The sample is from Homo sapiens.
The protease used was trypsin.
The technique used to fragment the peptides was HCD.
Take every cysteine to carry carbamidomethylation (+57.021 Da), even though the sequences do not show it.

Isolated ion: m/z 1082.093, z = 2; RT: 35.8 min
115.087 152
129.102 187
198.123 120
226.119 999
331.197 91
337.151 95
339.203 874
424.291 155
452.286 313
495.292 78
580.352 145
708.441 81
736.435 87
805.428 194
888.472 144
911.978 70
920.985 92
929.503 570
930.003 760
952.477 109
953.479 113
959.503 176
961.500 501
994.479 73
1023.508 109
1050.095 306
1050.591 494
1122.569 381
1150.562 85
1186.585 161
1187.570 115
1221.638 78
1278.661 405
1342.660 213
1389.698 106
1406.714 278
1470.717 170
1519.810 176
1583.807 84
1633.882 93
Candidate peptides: {"LKPQLLQGVYAM(ox)GFNRPSK": "99%"}
Mods: oxidation on M12
Formula: C98H159N27O26S
Monoisotopic mass: 2162.1670 Da
Backbone bonds with an ion: 9 of 18
Stretches of unproven order: L1-K2, P3-L5, G8-V9, G13-R16, P17-K19
Peaks accounted for:
  129.102 y1-H2O
  331.197 y3
  805.428 y7
  888.472 y8-CH4SO
  929.503 y17-CH4SO++
  930.003 y17-CH4SO++ isotope
  952.477 y8
  953.479 y8 isotope
  959.503 y9-CH4SO
  961.500 y17++
  1023.508 y9
  1050.095 precursor-CH4SO++
  1050.591 precursor-CH4SO++ isotope
  1122.569 y10-CH4SO
  1186.585 y10
  1221.638 y11-CH4SO
  1278.661 y12-CH4SO
  1342.660 y12
  1406.714 y13-CH4SO
  1470.717 y13
  1519.810 y14-CH4SO
  1583.807 y14